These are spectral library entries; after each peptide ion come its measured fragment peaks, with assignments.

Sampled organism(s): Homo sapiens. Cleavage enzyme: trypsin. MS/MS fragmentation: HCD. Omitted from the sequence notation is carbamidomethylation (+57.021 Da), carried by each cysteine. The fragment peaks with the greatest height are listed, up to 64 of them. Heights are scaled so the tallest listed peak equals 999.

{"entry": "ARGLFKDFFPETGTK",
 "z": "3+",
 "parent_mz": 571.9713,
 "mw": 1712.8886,
 "mz": [120.081,129.102,133.061,133.086,136.076,143.118,147.113,166.086,171.113,173.128,175.119,185.165,227.102,232.061,233.165,235.107,235.144,249.159,261.160,263.102,263.138,267.149,272.172,277.117,305.181,316.665,385.718,394.724,398.250,406.232,445.746,454.260,454.975,468.262,517.328,519.282,527.794,535.272,541.795,545.321,562.345,565.963,566.300,596.301,614.319,632.325,670.882,672.390,673.413,721.923,770.945,772.444,779.393,788.443,807.961,808.448,820.345,919.412,926.462,935.507,1041.492,1082.482,1181.551,1182.531],
 "I": [486,308,237,77,90,107,83,32,81,40,73,77,67,111,286,85,75,68,228,59,80,68,804,118,38,111,139,267,115,175,92,150,39,240,113,98,376,61,80,323,136,31,70,36,86,999,33,183,180,63,59,223,238,110,86,75,34,31,125,69,142,87,79,37],
 "ann": ["imm. F","y1-H2O","","","","internal GL-CO","y1","","internal GL","","","","internal PE","","internal LF-CO","internal DF-CO","","","internal LF","internal DF","","","","","y3","y6^2","b7-H2O^2","b7^2","b4","y4","","","","b8^2","a5","","","y5","b9^2","b5","","p-H2O^3","p-NH3^3","","y6-H2O","y6","","","b6","","","","y7","b7","","","","","y8","b8","y9","","",""]}
Match confidence: very strong, 99%

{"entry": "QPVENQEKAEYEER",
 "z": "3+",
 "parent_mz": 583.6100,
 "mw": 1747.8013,
 "mz": [123.981,126.055,127.040,127.088,129.067,129.103,129.111,130.087,136.076,138.055,139.087,147.114,153.419,155.082,156.127,157.110,158.094,159.077,167.081,168.066,171.150,175.119,175.497,180.114,181.098,197.130,204.444,208.109,209.057,209.093,215.140,217.084,222.124,225.089,226.084,226.120,229.120,240.097,240.136,241.083,243.109,293.112,297.199,297.906,304.163,310.139,355.129,409.029,433.207,436.220,522.261,550.259,567.294,596.273,643.332,644.316,678.328,707.304,725.313,779.374,796.353,924.442,925.423,1035.491],
 "I": [27,63,40,33,36,999,47,200,290,92,33,108,35,53,36,29,91,58,52,37,34,617,42,99,284,47,37,434,64,257,65,41,39,41,164,101,39,56,186,59,53,59,47,43,301,65,69,44,88,92,51,85,64,297,69,82,89,61,109,84,437,214,64,59],
 "ann": ["","","","","","","","","imm. Y","","","","","","","y1-H2O","y1-NH3","","","","","y1","","","","internal PV","","b2-H2O","","b2-NH3","","","","","","b2","internal VE","","","","internal NQ","internal EY","","","y2","","","","y3","b4-H2O","","b5-H2O","","y4","","","b6-H2O","y5-H2O","y5","","y6","y7","","y8-H2O"]}
Match confidence: very strong, 99%